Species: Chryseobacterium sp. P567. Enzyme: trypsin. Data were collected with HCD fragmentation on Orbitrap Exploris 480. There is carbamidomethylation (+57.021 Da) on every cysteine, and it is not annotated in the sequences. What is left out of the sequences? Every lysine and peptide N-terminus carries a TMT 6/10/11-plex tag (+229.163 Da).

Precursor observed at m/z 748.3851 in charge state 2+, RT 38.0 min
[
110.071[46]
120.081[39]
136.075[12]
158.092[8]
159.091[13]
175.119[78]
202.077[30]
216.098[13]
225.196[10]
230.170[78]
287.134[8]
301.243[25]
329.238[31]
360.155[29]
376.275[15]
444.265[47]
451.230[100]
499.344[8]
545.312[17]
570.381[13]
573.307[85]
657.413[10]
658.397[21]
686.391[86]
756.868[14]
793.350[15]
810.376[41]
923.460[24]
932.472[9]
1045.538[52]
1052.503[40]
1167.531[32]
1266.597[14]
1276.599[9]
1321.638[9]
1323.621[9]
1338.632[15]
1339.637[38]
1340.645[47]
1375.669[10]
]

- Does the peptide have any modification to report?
  No, none.

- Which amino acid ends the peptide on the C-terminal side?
  That is arginine (R).

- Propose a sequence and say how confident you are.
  {"VDEIPFDFER": 0.99}

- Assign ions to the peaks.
  175.119 is y1; 451.230 is y3; 810.376 is y6; 923.460 is y7; 1052.503 is y8; 1167.531 is y9; 329.238 is b1; 444.265 is b2; 573.307 is b3; 686.391 is b4; 1045.538 is b7; 1321.638 is b9; 158.092 is y1-NH3; 287.134 is y2-NH3; 793.350 is y6-NH3; 301.243 is a1; 545.312 is a3; 658.397 is a4; 360.155 is internal-PFD; 120.081 is imm(F); 230.170 is tag ion